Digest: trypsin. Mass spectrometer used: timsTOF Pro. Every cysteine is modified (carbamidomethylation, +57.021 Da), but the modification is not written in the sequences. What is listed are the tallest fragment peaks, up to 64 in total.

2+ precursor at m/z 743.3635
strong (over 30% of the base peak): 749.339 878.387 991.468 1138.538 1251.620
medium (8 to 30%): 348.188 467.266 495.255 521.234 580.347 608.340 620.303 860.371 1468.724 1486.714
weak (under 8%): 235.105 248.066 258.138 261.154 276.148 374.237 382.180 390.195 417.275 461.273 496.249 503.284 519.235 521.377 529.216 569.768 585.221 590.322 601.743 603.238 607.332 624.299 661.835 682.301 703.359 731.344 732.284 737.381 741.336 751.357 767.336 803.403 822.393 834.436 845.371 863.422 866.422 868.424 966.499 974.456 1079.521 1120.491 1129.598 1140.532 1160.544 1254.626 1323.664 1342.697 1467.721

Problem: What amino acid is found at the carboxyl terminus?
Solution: Lysine, written K.

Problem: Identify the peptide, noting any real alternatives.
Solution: YALFIEEVGGMEK 99%

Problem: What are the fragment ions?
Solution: 235.105 = b(2); 258.138 = y(2)-H2O; 276.148 = y(2); 348.188 = b(3); 495.255 = b(4); 503.284 = int. LFIE; 521.234 = y(5); 569.768 = y(10)++; 580.347 = a(5); 590.322 = b(5)-H2O; 608.340 = b(5); 620.303 = y(6); 661.835 = y(12)++; 731.344 = y(7)-H2O; 737.381 = b(6); 749.339 = y(7); 860.371 = y(8)-H2O; 866.422 = b(7); 878.387 = y(8); 974.456 = y(9)-NH3; 991.468 = y(9); 1079.521 = b(10); 1138.538 = y(10); 1251.620 = y(11)

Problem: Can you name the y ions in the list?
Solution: y2, y5, y6, y7, y8, y9, y10, y11 and y12.

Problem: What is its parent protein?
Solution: Importin subunit alpha (PDIGIT_LOCUS14396, A0A9W4UVN4), residues 469 to 481.

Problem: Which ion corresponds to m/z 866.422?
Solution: What appears at m/z 866.422 is b(7), namely the first 7 residues (YALFIEE), charge 1+.